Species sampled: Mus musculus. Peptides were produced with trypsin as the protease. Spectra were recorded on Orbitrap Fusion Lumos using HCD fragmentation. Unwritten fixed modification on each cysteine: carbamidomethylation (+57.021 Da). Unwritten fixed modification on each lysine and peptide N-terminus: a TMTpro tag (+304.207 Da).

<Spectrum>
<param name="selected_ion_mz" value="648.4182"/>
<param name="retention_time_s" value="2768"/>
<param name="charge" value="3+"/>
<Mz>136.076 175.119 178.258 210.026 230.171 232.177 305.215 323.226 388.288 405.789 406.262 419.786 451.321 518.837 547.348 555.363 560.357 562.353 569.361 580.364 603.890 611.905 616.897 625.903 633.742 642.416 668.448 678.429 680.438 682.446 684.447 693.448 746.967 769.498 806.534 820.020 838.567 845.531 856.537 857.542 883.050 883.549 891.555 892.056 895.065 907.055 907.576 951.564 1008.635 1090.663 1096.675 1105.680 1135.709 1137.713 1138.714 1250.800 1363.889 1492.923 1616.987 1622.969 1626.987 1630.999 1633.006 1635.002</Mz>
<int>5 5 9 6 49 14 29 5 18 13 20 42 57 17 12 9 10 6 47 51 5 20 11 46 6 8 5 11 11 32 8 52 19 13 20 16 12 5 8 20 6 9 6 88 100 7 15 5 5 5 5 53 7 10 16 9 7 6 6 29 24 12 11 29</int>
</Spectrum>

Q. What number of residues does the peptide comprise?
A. The peptide has 9 residues.

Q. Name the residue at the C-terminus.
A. Residue: lysine (K).

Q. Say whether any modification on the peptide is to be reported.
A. No, nothing to report.

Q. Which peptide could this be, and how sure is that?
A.
1. TKPTTIIEK (very strong, 99%)

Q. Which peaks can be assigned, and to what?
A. 305.215: cleaved tag; 406.262: b1; 419.786: b2 2+; 451.321: y1; 518.837: b4 2+; 560.357: b5-H2O 2+; 562.353: y2-H2O; 569.361: b5 2+; 580.364: y2; 616.897: b6-H2O 2+; 625.903: b6 2+; 642.416: prec-H2O 3+; 682.446: b7 2+; 693.448: y3; 746.967: b8 2+; 769.498: y8 2+; 806.534: y4; 838.567: b2; 907.576: y5; 1008.635: y6; 1105.680: y7; 1137.713: b5; 1250.800: b6; 1363.889: b7; 1492.923: b8

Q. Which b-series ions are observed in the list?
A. b1, b2, b4, b5, b6, b7 and b8.

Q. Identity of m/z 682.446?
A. m/z 682.446 is identified as b7 2+, representing the first 7 residues (TKPTTII), charge 2+.

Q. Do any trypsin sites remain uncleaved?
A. None were missed.